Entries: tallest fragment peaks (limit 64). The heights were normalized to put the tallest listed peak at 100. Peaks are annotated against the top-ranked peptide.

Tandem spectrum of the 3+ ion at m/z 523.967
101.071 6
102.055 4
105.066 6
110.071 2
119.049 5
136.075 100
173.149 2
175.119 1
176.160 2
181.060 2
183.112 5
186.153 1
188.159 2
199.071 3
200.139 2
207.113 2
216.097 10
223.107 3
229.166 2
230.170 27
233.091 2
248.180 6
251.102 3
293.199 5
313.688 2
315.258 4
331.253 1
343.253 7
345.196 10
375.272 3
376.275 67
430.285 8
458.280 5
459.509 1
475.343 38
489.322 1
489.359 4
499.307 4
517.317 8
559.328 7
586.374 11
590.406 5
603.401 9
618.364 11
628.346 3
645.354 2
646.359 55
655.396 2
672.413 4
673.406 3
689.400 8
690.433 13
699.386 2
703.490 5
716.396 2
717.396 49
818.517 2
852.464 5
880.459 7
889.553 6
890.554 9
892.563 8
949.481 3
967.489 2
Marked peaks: 101.071 (imm Q), 102.055 (imm E), 136.075 (imm Y), 216.097 (int. SQ), 223.107 (int. YS-28), 230.170 (cleaved tag), 233.091 (int. YS-18), 251.102 (int. YS), 315.258 (a1), 343.253 (b1), 376.275 (y1), 430.285 (b2), 475.343 (y2), 489.322 (a3), 499.307 (b3-18), 517.317 (b3), 586.374 (y3-17), 603.401 (y3), 618.364 (a4), 628.346 (b4-18), 646.359 (b4), 673.406 (y4-17), 689.400 (a5), 690.433 (y4), 699.386 (b5-18), 717.396 (b5), 852.464 (a6), 880.459 (b6), 949.481 (b7-18), 967.489 (b7)
Shortlist:
  [TMT6plex]-LSSEAYSQVK[TMT6plex] (prob. 99%)
Modified residues: a TMT 6/10/11-plex tag on the N-terminus and a TMT 6/10/11-plex tag on K10; Formula: C64[13C]8H118N14[15N]2O22; Theoretical neutral mass: 1568.8816 Da; Bond coverage: 9 of 9; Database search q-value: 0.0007; Source protein: RNA cytosine C(5)-methyltransferase NSUN2 (Nsun2, Q1HFZ0); Position in protein: 640-649; Taxon: Mus musculus; Precursor neutral mass: 1568.879 Da; Order taken from the database: none

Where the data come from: The sample analysed here came from Mus musculus. Sample conditions: material: primary lung fibroblasts; tmt channels: control, hypoosmotic, hyperosmotic, low temperature, high temperature (duplicates) mixed in one run. The protease here was trypsin. Run on Q Exactive, fragmented with HCD.